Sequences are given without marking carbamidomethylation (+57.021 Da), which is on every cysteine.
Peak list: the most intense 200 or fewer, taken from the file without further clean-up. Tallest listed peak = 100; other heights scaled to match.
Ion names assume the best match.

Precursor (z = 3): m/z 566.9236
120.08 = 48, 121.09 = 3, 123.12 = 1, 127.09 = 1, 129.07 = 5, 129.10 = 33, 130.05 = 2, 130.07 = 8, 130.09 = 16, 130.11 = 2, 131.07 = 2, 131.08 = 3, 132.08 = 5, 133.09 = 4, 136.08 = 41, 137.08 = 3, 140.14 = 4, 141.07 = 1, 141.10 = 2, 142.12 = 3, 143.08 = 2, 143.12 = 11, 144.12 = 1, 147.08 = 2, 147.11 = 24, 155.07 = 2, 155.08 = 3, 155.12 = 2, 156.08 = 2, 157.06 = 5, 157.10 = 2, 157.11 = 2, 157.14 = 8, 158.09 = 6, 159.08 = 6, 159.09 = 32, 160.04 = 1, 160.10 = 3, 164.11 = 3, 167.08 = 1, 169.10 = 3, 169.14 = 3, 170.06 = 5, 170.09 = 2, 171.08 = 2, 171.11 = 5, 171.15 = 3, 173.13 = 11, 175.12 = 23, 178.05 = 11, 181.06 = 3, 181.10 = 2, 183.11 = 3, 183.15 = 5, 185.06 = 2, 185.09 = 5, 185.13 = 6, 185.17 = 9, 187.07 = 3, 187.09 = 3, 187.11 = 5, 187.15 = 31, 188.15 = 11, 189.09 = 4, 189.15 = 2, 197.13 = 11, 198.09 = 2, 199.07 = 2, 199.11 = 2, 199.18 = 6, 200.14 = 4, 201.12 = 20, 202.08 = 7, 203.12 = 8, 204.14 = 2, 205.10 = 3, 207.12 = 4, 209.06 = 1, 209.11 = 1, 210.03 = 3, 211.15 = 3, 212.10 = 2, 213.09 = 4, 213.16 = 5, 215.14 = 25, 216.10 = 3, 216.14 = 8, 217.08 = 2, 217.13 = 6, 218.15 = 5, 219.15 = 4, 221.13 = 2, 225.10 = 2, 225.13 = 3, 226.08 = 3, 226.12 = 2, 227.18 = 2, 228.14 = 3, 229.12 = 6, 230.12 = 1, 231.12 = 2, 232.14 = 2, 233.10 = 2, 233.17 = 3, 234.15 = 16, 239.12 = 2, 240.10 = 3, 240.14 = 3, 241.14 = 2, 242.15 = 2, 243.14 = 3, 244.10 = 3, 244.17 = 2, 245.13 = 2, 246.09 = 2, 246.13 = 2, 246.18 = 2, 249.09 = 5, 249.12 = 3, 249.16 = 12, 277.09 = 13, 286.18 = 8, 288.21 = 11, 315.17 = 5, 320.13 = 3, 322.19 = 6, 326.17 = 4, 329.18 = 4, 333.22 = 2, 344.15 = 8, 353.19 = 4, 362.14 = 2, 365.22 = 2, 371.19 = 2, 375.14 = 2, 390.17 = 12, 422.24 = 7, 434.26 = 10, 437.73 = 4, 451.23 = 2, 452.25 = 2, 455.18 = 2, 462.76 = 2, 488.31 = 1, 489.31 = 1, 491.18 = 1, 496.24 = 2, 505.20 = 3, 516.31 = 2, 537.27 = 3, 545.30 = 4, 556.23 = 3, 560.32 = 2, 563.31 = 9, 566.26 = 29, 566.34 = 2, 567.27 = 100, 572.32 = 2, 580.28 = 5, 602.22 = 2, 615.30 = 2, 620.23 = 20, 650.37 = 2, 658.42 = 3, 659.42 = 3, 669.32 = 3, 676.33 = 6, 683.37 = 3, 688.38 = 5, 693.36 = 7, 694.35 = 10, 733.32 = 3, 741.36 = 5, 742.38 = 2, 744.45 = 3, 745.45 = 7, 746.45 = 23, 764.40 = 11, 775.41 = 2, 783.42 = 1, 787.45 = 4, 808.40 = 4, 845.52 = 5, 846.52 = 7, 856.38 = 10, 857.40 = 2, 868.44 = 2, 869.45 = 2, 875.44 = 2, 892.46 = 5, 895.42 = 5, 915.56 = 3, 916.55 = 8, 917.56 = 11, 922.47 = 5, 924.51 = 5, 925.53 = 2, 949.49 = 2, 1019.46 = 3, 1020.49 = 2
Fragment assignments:
y1-H2O+ 129.10
y1-NH3+ 130.09
y1+ 147.11
b2-CH4SO+ 213.09
y2+ 234.15
a2+ 249.09
b2+ 277.09
b3-CH4SO+ 326.17
y3+ 333.22
b3+ 390.17
y4+ 434.26
b4+ 505.20
y5-H2O+ 545.30
b5-CH4SO+ 556.23
y5+ 563.31
b5-H2O+ 602.22
b5+ 620.23
b6-CH4SO+ 669.32
y6-H2O+ 676.33
y6+ 694.35
b6+ 733.32
y7+ 808.40
y8+ 895.42
Best candidate: M(ox)EIDDLASNMETVSK - 99%
Precursor mass error: +0.1 ppm | Intensity explained: 17% | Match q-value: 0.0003 | Protein match: Myosin-1 (MYH1, P12882) | Precursor neutral mass: 1697.749 Da | Stretches of unproven order: M1-E2

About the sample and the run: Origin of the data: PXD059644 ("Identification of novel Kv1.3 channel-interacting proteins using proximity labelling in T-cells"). The analysed material came from Homo sapiens. Conditions of this sample: strain: Jurkat clone E6-1; material: cells; medium: RPMI-1640 with 10% FBS. Proteolysis: trypsin. The instrument was Q Exactive. Processing: isotope clusters collapsed and converted to charge 1; other peaks left as measured.